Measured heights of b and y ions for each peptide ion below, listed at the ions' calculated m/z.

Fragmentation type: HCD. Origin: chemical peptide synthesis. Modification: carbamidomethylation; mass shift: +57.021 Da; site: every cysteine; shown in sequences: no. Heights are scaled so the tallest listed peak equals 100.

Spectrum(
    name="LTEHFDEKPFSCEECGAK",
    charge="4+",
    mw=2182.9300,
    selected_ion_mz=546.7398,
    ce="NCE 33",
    peaks={147.113: (23, "y1"), 215.139: (10, "b2"), 218.150: (7, "y2"), 275.171: (24, "y3"), 427.163: (4, "y7^2"), 435.202: (43, "y4"), 481.241: (7, "b4"), 564.245: (30, "y5"), 592.739: (41, "y10^2"), 614.259: (100, "y15^3"), 622.801: (2, "b10^2"), 628.309: (5, "b5"), 656.787: (11, "y11^2"), 657.273: (28, "y16^3"), 666.317: (5, "b11^2"), 679.949: (2, "b17^3"), 690.956: (62, "y17^3"), 693.287: (31, "y6"), 721.308: (13, "y12^2"), 743.336: (7, "b6"), 746.332: (6, "b12^2"), 778.821: (21, "y13^2"), 810.854: (6, "b13^2"), 852.356: (45, "y14^2"), 872.378: (8, "b7"), 875.375: (2, "b14^2"), 920.885: (21, "y15^2"), 940.350: (50, "y8"), 1087.418: (20, "y9"), 1184.471: (57, "y10")}
)

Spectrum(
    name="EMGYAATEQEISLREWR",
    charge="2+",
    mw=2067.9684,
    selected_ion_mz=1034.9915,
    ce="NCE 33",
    peaks={175.119: (40, "y1"), 261.090: (5, "b2"), 318.112: (19, "b3"), 361.198: (100, "y2"), 481.175: (4, "b4"), 490.241: (17, "y3"), 552.212: (4, "b5"), 608.825: (33, "y9^2"), 673.347: (5, "y10^2"), 759.389: (7, "y12^2"), 904.950: (17, "y15^2"), 959.542: (12, "y7"), 970.470: (35, "y16^2"), 1216.643: (10, "y9"), 1708.785: (12, "b15")}
)

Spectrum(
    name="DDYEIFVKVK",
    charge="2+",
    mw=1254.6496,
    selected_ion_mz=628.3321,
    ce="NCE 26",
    peaks={147.113: (24, "y1"), 231.061: (27, "b2"), 246.181: (20, "y2"), 367.252: (2, "y6^2"), 374.276: (32, "y3"), 394.124: (40, "b3"), 431.773: (3, "y7^2"), 473.345: (25, "y4"), 513.305: (89, "y8^2"), 523.167: (63, "b4"), 570.819: (26, "y9^2"), 620.413: (100, "y5"), 636.251: (21, "b5"), 733.497: (77, "y6"), 783.320: (11, "b6"), 862.540: (50, "y7"), 882.388: (7, "b7"), 1010.483: (1, "b8"), 1025.603: (15, "y8"), 1109.551: (10, "b9"), 1140.630: (1, "y9")}
)

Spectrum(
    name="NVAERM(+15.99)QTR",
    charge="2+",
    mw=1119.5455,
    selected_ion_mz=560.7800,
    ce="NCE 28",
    peaks={175.119: (73, "y1"), 214.119: (55, "b2"), 276.134: (7, "y4^2"), 276.167: (13, "y2"), 285.156: (19, "b3"), 354.185: (100, "y5^2"), 404.225: (9, "y3"), 414.198: (6, "b4"), 454.224: (7, "y7^2"), 503.759: (14, "y8^2"), 551.261: (17, "y4"), 570.299: (17, "b5"), 845.393: (9, "b7"), 946.441: (31, "b8")}
)

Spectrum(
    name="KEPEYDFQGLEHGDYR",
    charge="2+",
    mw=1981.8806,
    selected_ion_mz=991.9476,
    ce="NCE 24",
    peaks={175.119: (3, "y1"), 258.145: (3, "b2"), 338.182: (38, "y2"), 484.240: (4, "b4"), 510.231: (4, "y4"), 647.290: (12, "y5"), 750.331: (2, "y12^2"), 762.330: (9, "b6"), 776.332: (5, "y6"), 814.852: (1, "y13^2"), 863.379: (100, "y14^2"), 889.416: (2, "y7"), 909.399: (3, "b7"), 927.900: (12, "y15^2"), 946.438: (9, "y8"), 1037.457: (4, "b8"), 1074.496: (3, "y9"), 1207.563: (2, "b10"), 1221.565: (12, "y10"), 1336.592: (11, "y11"), 1336.606: (11, "b11"), 1473.664: (2, "b12"), 1499.655: (6, "y12"), 1628.698: (2, "y13"), 1645.713: (17, "b14"), 1725.750: (8, "y14")}
)

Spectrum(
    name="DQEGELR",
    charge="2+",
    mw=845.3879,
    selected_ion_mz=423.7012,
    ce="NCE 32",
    peaks={175.119: (76, "y1"), 244.093: (32, "b2"), 288.203: (62, "y2"), 474.267: (79, "y4"), 603.310: (100, "y5")}
)

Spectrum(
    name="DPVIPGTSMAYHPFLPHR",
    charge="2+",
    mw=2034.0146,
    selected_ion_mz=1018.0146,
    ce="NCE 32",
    peaks={175.119: (7, "y1"), 213.087: (18, "b2"), 312.155: (100, "b3"), 409.231: (19, "y3"), 425.239: (14, "b4"), 522.315: (4, "y4"), 678.338: (1, "y11^2"), 728.861: (2, "y12^2"), 757.361: (3, "b14^2"), 757.372: (3, "y13^2"), 766.436: (37, "y6"), 805.898: (56, "y14^2"), 862.429: (9, "b16^2"), 862.440: (9, "y15^2"), 903.495: (14, "y7"), 960.501: (3, "y17^2"), 1066.558: (9, "y8"), 1137.595: (6, "y9"), 1268.636: (3, "y10"), 1355.668: (5, "y11"), 1456.715: (2, "y12"), 1513.714: (6, "b14"), 1513.737: (6, "y13"), 1610.790: (93, "y14"), 1626.798: (1, "b15"), 1723.851: (3, "b16"), 1723.874: (3, "y15")}
)

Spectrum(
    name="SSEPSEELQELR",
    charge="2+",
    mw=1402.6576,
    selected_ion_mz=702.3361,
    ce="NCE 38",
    peaks={175.071: (13, "b2"), 175.119: (23, "y1"), 288.203: (30, "y2"), 304.114: (3, "b3"), 417.246: (16, "y3"), 545.304: (28, "y4"), 550.783: (12, "y9^2"), 658.388: (40, "y5"), 787.431: (36, "y6"), 916.473: (36, "y7"), 1003.505: (84, "y8"), 1100.558: (100, "y9"), 1229.601: (3, "y10")}
)